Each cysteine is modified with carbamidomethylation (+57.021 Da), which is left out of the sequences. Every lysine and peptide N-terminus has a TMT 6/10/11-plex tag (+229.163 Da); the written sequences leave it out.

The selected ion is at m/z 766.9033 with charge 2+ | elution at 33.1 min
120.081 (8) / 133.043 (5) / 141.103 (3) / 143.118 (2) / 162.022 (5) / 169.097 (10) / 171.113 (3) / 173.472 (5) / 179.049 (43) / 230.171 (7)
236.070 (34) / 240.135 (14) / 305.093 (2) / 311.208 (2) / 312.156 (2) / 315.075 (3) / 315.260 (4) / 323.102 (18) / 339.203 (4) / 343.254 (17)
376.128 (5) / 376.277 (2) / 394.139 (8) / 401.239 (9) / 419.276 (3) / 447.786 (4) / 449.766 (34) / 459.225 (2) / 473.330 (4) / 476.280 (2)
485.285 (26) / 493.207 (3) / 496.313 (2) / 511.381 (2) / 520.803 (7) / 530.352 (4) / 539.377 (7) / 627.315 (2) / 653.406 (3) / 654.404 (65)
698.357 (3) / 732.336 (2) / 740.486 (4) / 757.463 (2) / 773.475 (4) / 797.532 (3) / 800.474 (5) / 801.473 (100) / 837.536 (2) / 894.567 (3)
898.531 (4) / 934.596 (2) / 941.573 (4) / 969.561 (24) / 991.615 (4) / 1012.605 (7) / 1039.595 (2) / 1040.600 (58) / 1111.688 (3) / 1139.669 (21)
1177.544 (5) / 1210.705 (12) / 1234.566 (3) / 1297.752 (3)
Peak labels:
y1 179.05
y2 236.07
y3 323.10
y4 394.14
y5 493.21
y8 732.34
b1 343.25
b3 539.38
b4 654.40
b5 801.47
b6 898.53
b7 969.56
b8 1040.60
b9 1139.67
b10 1210.71
y3-H2O 305.09
y4-H2O 376.13
a1 315.26
a3 511.38
a5 773.48
a7 941.57
a8 1012.61
int. PA-CO 141.10
int. AV-CO 143.12
int. PA 169.10
int. AV 171.11
int. PAA 240.14
int. PVD 312.16
int. PAAV 339.20
int. PVDF 459.23
int. PVDFPA 627.32
imm. F 120.08
imm. C(cam) 133.04
cleaved tag 230.17
Best match: LPVDFPAAVASGC
Estimated confidence: 0.99
Also possible: none in contention
Modifications: only the fixed ones | Molecular formula: C66[13C]4H110N15[15N]O20S | Error: +0.8 ppm | Explained intensity: 76% | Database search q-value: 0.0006 | Species: Chlamydomonas reinhardtii | Cleavage: one end was not made by the enzyme | Stretches of unproven order: P2-V3

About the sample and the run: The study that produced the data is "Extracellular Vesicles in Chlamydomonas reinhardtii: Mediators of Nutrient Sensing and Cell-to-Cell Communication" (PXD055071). The sample originates from Chlamydomonas reinhardtii. Conditions of this sample: material: extracellular vesicles from culture medium. enzyme=trypsin. Spectra were acquired by HCD fragmentation; the instrument was Orbitrap Fusion.